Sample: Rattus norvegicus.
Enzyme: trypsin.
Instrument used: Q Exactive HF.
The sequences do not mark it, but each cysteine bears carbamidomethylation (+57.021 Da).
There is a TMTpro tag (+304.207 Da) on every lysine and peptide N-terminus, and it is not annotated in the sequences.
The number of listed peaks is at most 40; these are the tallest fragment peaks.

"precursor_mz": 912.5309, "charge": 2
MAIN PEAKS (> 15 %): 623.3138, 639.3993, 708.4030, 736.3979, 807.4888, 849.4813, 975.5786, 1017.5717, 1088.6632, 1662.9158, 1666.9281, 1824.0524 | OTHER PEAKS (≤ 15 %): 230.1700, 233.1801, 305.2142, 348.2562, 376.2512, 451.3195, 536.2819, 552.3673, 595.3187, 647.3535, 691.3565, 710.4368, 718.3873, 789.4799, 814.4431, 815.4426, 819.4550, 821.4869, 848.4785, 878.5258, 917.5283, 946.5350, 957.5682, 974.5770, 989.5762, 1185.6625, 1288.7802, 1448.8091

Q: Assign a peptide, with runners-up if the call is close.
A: ACSLLPAPASTK [high, 99%]

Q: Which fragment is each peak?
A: y1 (451.3195), y2 (552.3673), y3 (639.3993), y4 (710.4368), y5 (807.4888), y6 (878.5258), y7 (975.5786), y8 (1088.6632), y10 (1288.7802), y11 (1448.8091), b1 (376.2512), b2 (536.2819), b3 (623.3138), b4 (736.3979), b5 (849.4813), b6 (946.5350), b7 (1017.5717), b9 (1185.6625), y5-H2O (789.4799), y7-H2O (957.5682), b4-H2O (718.3873), a1 (348.2562), a3 (595.3187), a4 (708.4030), a5 (821.4869), a7 (989.5762), parent (1824.0524), intact tag (305.2142)

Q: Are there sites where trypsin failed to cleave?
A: No missed cleavages.

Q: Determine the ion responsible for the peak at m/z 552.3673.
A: m/z 552.3673 is due to y2, that is, the last 2 residues (TK), charge 1+.